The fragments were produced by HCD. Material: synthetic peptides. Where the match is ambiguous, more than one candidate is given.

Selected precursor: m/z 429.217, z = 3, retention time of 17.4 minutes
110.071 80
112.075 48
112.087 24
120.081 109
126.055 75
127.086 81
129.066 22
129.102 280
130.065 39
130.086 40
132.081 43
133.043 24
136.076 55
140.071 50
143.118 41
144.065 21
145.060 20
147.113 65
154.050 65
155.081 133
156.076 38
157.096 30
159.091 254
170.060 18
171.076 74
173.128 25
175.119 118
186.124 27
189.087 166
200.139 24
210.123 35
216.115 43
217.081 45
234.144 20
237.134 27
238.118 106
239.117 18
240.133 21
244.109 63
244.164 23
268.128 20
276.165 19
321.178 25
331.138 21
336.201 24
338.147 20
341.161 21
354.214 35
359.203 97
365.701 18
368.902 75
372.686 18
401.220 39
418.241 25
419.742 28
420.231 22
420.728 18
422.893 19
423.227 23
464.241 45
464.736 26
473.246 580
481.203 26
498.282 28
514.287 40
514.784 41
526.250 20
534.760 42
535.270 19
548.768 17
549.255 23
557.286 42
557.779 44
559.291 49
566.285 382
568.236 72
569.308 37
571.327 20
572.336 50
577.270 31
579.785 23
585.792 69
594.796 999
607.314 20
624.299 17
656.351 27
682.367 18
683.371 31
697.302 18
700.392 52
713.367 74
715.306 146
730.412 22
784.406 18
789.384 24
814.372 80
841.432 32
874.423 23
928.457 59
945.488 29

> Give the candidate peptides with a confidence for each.
PGWSGAGSARPSR - 99%

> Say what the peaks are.
594.796 y12 2+; 473.246 y10 2+; 566.285 y11 2+; 159.091 W immonium; 155.081 b2; 175.119 y1; 359.203 y3; 127.086 a2; 713.367 y7-NH3; 585.792 y12-H2O 2+; 244.109 GW internal; 928.457 y10-NH3; 464.241 y10-H2O 2+; 216.115 GW-CO internal; 401.220 y8 2+; 841.432 y9-NH3; 945.488 y10; 498.282 y4-NH3; 656.351 y6-NH3; 464.736 y10-NH3 2+; 112.087 R-NH3 immonium; 129.066 GA internal; 331.138 GWS internal; 341.161 b3; 145.060 SG internal; 420.728 y9-H2O 2+; 784.406 y8-NH3; 365.701 y7 2+

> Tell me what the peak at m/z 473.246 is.
The ion y10 2+ gives the peak at m/z 473.246; it corresponds to the last 10 residues (SGAGSARPSR), charge 2+.

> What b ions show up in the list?
b2 and b3.

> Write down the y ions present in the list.
y1, y3, y7, y8, y10, y11 and y12.

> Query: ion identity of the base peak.
At m/z 594.796 the ion is y12 2+, which denotes the last 12 residues (GWSGAGSARPSR), charge 2+.